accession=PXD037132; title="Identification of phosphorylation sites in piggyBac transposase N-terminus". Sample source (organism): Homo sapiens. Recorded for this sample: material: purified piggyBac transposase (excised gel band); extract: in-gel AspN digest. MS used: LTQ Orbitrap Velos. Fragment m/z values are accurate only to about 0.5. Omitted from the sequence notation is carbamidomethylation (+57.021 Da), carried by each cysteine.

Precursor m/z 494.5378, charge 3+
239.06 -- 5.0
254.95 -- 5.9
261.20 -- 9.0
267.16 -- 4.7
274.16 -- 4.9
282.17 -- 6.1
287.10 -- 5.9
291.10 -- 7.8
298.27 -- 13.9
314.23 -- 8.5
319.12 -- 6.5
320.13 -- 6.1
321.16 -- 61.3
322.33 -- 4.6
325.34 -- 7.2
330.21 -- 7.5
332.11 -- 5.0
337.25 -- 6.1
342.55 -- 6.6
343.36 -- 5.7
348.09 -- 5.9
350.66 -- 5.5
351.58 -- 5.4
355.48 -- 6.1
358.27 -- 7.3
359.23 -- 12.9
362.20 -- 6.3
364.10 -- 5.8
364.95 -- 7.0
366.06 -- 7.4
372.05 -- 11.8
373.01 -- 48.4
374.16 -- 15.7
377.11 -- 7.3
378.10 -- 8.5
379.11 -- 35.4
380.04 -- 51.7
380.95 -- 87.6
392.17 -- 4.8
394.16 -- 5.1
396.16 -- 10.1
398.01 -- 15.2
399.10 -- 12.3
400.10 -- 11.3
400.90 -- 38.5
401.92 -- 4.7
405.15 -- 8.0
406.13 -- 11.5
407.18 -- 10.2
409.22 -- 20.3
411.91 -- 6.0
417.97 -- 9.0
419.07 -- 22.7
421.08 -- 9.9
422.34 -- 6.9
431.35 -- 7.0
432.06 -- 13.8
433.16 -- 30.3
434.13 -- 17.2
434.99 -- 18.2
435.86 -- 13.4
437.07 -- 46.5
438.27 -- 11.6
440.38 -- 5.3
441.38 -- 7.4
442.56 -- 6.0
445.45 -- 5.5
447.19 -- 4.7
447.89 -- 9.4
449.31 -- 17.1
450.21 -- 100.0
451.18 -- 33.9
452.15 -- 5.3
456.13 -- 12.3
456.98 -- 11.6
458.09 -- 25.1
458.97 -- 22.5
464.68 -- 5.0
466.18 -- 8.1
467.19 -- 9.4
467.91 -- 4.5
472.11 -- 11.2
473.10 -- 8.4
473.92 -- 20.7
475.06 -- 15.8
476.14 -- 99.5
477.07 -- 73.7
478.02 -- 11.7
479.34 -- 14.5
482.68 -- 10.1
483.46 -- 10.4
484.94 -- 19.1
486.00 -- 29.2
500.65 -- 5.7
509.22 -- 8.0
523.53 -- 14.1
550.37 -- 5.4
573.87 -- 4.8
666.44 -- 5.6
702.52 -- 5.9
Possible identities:
1. DNHM[Oxidation]STDDLFDR (prob. 75%)
Neutral mass: 1480.592 Da
Annotated peaks: [(437.07, "y3+"), (550.37, "y4+"), (484.94, "y8++"), (409.22, "b7++"), (523.53, "b9++"), (438.27, "y3+ 13C")]